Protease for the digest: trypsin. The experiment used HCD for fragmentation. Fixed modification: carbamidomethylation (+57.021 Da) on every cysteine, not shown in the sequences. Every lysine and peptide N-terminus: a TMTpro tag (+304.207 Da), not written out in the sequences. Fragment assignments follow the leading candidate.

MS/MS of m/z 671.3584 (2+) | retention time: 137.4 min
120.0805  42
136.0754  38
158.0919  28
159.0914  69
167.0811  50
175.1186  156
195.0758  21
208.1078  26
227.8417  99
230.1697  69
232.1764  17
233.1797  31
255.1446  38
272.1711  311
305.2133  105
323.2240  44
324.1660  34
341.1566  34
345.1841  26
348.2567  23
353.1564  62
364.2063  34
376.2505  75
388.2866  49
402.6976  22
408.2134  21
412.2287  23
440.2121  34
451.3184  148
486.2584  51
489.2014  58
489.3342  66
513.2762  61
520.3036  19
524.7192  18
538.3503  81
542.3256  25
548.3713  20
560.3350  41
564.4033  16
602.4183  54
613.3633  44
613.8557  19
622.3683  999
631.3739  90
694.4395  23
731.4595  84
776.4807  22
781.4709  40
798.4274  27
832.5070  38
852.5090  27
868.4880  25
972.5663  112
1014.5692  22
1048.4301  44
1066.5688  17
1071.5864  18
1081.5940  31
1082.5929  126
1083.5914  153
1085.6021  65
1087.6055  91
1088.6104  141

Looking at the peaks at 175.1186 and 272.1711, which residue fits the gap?
The peaks are 97.0525 apart, matching proline (P) with residue mass 97.0528.

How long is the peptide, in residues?
Its length is 9 residues.

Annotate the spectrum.
175.12: y1 +R; 272.17: y2 +P; 376.25: b1 +A; 489.33: b2 +L; 602.42: b3 +L; 731.46: b4 +E; 832.51: b5 +T; 158.09: y1-NH3; 255.14: y2-NH3; 412.23: y4-H3PO4; 513.28: y5-H3PO4; 868.49: y8-H3PO4; 972.57: b7-H3PO4; 348.26: a1; 622.37: parent-H3PO4²⁺; 305.21: whole tag

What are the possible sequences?
ALLETAS(ph)PR
Confidence: very strong, 99%
Alternatives: -

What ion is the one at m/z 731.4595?
m/z: 731.4595 | Ion: b4 | Description: the first 4 residues (ALLE), charge 1+

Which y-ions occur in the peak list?
y1 and y2.

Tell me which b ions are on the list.
b1, b2, b3, b4 and b5.

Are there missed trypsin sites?
No site was missed.